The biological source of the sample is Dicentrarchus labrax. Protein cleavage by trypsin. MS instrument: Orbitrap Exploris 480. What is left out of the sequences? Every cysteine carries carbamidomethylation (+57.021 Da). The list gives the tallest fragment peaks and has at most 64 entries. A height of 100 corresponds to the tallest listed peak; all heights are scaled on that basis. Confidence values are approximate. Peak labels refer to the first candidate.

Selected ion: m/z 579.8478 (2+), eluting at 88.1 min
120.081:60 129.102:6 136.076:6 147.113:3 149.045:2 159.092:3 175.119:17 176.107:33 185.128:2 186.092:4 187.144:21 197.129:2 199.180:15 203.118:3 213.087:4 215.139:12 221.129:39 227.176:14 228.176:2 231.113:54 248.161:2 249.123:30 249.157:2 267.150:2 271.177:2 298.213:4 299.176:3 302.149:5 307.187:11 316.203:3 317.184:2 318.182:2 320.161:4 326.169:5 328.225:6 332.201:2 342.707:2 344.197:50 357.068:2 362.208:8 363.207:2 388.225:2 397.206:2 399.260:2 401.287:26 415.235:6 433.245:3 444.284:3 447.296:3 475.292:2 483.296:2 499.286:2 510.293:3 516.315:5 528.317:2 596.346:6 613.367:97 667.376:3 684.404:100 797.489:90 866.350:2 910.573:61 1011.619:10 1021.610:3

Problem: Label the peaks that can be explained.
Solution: [(175.119, "y1"), (401.287, "y3"), (516.315, "y4"), (613.367, "y5"), (307.187, "y5²⁺"), (684.404, "y6"), (342.707, "y6²⁺"), (797.489, "y7"), (910.573, "y8"), (1011.619, "y9"), (249.123, "b2"), (362.208, "b3"), (475.292, "b4"), (271.177, "y2-NH3"), (499.286, "y4-NH3"), (596.346, "y5-NH3"), (667.376, "y6-NH3"), (231.113, "b2-H2O"), (344.197, "b3-H2O"), (528.317, "b5-H2O"), (221.129, "a2"), (447.296, "a4"), (185.128, "LA internal"), (187.144, "TL-CO internal"), (197.129, "TL-H2O internal"), (199.180, "LL-CO internal"), (213.087, "PD internal"), (215.139, "TL internal"), (227.176, "LL internal"), (298.213, "LLA internal"), (326.169, "PDL internal"), (328.225, "TLL internal"), (397.206, "LAPD internal"), (399.260, "TLLA internal"), (120.081, "F immonium")]

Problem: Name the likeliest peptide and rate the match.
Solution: FTLLAPDLLR
Confidence: 99%

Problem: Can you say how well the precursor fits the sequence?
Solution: Referenced to the computed m/z of 579.8477, the error is +0.2 ppm.

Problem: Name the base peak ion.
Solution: The ion observed at m/z 684.404 is y6. It represents the last 6 residues (APDLLR), charge 1+.